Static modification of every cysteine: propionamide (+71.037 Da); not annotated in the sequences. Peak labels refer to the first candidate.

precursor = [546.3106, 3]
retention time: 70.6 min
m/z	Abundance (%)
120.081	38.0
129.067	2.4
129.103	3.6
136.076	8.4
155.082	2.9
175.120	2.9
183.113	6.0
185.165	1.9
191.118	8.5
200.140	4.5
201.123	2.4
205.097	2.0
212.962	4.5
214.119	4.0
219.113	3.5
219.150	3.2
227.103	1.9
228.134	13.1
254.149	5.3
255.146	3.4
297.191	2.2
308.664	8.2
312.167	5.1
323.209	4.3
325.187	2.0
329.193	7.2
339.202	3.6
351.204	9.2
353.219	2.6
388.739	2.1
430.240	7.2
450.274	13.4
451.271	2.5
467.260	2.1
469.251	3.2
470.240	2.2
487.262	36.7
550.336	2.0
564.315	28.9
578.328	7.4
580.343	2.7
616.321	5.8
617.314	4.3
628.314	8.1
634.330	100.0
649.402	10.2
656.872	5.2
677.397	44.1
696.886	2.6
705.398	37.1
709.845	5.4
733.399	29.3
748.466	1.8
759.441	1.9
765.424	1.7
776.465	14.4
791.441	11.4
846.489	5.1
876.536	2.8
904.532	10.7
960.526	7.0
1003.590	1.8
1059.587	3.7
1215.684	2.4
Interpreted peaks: 175.120: y1+ +R; 329.193: y3+ +GP; 430.240: y4+ +T; 487.262: y5+ +G; 634.330: y6+ +F; 733.399: y7+ +V; 846.489: y8+ +I; 960.526: y9+ +N; 1059.587: y10+ +V; 1215.684: y12+ +GV; 656.872: y13++ +P; 705.398: y14++ +P; 129.067: b2+ +AG; 228.134: b3+ +V; 325.187: b4+ +P; 578.328: b7+ +PGV; 677.397: b8+ +V; 791.441: b9+ +N; 904.532: b10+ +I; 1003.590: b11+ +V; 255.146: y2-NH3+; 312.167: y3-NH3+; 469.251: y5-H2O+; 470.240: y5-NH3+; 616.321: y6-H2O+; 308.664: y6-H2O++; 696.886: y14-NH3++; 200.140: a3+; 297.191: a4+; 550.336: a7+; 649.402: a8+; 155.082: PG internal; 205.097: FG internal; 214.119: VN internal; 254.149: GVP internal; 351.204: GVPP internal; 353.219: PGVV internal; 450.274: PPGVV internal; 467.260: PGVVN internal; 564.315: PPGVVN internal; 580.343: PGVVNI internal; 120.081: immonium F
ID: AGVPPGVVNIVFGTGPR - 0.99
PTMs: none; Elemental formula: C75H121N21O20; Calculated mass: 1635.9097 Da; Intensity explained: 84%; Source protein: 2-aminomuconic semialdehyde dehydrogenase (ALDH8A1, Q0P5F9); Residues: 197-213; Organism: Bos taurus

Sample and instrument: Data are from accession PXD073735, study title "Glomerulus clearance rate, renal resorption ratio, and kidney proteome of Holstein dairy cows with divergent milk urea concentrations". The biological material was derived from Bos taurus. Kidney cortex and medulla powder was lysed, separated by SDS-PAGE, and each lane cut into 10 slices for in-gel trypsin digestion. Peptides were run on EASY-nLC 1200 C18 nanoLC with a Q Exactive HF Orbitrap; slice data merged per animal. Conditions of this sample: strain: German Holstein; material: kidney cortex and medulla; medium: total mixed ration, 15% crude protein. Enzyme used for proteolysis: trypsin. The measurements were made on Q Exactive HF.